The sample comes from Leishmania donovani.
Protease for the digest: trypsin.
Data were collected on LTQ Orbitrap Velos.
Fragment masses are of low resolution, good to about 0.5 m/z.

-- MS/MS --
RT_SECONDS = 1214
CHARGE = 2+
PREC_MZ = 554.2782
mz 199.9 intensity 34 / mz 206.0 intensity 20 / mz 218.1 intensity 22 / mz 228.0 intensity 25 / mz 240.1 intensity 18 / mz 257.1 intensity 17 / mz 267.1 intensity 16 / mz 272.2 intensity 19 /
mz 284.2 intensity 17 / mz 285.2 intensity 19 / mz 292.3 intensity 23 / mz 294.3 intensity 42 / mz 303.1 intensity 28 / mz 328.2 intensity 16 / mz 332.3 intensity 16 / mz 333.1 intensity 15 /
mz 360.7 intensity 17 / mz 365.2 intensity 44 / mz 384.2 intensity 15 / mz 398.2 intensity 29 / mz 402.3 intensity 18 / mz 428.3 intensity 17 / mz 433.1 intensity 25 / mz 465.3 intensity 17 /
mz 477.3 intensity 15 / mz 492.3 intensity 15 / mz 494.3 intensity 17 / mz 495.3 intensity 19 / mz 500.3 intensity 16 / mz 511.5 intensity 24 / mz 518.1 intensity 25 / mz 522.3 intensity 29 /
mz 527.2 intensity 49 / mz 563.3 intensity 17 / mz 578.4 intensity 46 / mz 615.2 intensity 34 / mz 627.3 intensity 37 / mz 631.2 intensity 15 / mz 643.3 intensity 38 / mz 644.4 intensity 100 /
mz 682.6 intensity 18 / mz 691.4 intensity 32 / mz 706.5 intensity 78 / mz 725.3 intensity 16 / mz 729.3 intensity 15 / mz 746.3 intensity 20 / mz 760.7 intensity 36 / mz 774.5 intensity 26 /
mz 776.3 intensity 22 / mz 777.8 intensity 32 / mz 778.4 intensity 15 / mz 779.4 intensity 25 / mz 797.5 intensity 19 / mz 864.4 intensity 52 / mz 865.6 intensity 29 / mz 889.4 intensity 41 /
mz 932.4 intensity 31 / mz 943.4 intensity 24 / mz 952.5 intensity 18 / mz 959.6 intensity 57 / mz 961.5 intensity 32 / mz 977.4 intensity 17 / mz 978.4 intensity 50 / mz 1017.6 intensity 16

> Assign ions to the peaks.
[(294.3, "y2"), (365.2, "y3"), (578.4, "y5"), (706.5, "y6"), (864.4, "y8"), (402.3, "b5"), (644.4, "b7"), (961.5, "b10"), (384.2, "b5-18"), (797.5, "b9-17"), (943.4, "b10-18")]

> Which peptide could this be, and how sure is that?
VGSSAQNVAM[Oxidation]K [high, 99%]